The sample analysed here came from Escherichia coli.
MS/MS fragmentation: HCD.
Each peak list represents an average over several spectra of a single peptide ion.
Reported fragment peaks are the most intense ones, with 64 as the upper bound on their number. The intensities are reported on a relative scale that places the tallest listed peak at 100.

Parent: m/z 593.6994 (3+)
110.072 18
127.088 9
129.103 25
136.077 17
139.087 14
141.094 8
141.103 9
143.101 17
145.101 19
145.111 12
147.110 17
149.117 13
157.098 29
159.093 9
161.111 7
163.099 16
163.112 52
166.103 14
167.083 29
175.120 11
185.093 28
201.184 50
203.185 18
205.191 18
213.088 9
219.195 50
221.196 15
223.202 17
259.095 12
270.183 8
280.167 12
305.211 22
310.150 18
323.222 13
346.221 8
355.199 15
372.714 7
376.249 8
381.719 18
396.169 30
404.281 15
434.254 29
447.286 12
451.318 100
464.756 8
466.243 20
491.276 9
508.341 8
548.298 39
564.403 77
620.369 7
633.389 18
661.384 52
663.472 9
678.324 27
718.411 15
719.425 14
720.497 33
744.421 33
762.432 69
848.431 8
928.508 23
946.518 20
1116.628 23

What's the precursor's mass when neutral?
1778.076 Da = 3 × (m/z − 1.00728).

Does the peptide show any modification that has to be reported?
Yes, it has an iTRAQ 8-plex tag on the N-terminus and an iTRAQ 8-plex tag on K12.

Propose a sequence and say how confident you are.
#1 (itraq8)-EGGLTPSLGVLK(itraq8), 99%

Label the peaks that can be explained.
* 270.183 = int LGV
* 305.211 = tag ion
* 355.199 = int PSLG
* 434.254 = b1
* 451.318 = y1
* 491.276 = b2
* 548.298 = b3
* 564.403 = y2
* 633.389 = a4
* 661.384 = b4
* 663.472 = y3
* 720.497 = y4
* 744.421 = b5-H2O
* 762.432 = b5
* 928.508 = b7-H2O
* 946.518 = b7
* 1116.628 = b9